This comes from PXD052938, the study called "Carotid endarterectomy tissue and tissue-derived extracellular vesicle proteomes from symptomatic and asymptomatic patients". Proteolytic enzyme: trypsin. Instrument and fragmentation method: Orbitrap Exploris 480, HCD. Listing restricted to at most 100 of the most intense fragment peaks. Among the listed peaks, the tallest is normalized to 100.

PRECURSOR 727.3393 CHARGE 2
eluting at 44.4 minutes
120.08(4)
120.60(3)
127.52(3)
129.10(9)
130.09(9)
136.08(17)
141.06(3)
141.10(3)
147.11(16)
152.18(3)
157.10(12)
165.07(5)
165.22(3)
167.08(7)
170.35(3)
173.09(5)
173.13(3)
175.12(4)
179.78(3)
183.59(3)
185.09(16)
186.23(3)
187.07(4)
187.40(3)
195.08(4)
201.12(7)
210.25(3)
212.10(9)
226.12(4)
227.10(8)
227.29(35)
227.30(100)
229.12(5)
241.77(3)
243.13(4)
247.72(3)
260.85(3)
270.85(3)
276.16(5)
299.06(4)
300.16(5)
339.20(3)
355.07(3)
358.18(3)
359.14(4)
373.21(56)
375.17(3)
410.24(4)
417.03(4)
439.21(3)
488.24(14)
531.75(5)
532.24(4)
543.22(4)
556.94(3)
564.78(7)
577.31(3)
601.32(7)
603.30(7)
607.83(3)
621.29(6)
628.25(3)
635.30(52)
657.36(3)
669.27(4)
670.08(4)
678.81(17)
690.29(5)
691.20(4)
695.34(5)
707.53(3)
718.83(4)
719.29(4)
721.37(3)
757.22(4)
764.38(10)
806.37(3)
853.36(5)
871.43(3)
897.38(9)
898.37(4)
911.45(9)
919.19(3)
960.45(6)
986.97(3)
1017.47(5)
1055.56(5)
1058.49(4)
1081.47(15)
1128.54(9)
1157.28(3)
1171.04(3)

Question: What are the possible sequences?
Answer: PSPNM(+15.99)FYIDPEK
Confidence in the match: near certain

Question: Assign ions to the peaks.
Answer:
mz,ion
120.08,imm F
129.10,y_1-H2O
130.09,y_1-NH3
136.08,imm Y
147.11,y_1
157.10,a_2
167.08,b_2-H2O
185.09,b_2
201.12,internal ID-CO
212.10,internal PN
227.10,internal PE
229.12,internal ID
276.16,y_2
359.14,internal PNM(+15.99)
373.21,y_3
488.24,y_4
543.22,b_5
601.32,y_5
603.30,y_10-CH4SO 2+
635.30,y_10 2+
669.27,internal PNM(+15.99)FY
678.81,y_11 2+
690.29,b_6
695.34,precursor-CH4SO 2+
764.38,y_6
853.36,b_7
911.45,y_7
1017.47,b_9-CH4SO
1058.49,y_8
1081.47,b_9

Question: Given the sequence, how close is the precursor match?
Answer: m/z (calc) = 727.3370; error = +3.1 ppm.

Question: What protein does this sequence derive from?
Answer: Cadherin-13 (CDH13, P55290), residues 294 to 305.

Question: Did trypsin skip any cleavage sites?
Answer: It has none.